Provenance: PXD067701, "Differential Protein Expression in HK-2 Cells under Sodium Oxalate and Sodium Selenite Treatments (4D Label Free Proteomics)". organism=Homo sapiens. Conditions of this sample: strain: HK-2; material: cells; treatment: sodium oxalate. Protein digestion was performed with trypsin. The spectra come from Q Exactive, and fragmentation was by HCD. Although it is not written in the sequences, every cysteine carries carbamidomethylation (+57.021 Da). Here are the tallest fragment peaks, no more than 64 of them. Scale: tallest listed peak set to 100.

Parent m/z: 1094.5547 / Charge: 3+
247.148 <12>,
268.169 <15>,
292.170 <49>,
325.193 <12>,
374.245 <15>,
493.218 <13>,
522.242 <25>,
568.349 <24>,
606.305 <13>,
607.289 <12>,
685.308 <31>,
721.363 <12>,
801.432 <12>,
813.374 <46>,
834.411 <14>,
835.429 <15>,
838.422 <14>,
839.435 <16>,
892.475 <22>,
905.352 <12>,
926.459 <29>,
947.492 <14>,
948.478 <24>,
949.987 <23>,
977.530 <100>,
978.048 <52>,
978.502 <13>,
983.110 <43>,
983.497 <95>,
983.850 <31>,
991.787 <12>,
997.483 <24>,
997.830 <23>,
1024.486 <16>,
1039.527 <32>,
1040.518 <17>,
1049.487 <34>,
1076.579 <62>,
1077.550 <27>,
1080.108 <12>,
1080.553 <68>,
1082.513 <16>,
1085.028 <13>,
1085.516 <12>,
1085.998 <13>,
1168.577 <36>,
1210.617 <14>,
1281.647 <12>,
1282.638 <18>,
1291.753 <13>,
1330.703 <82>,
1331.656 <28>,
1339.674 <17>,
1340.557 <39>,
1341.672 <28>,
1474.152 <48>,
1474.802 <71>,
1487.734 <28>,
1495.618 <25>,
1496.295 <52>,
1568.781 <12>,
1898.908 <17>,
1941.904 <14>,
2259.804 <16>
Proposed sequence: YKPAVNQIECHPYLTQEK(carb)LIQYCQSK
Reliability: low, 40%
Precursor neutral mass: 3280.642 Da
Labelled peaks: 292.17 = b2; 813.37 = y6; 1039.53 = y8; 685.31 = y5; 926.46 = y7; 522.24 = y4; 1339.67 = y10; 1210.62 = y9; 801.43 = b7; 1568.78 = y12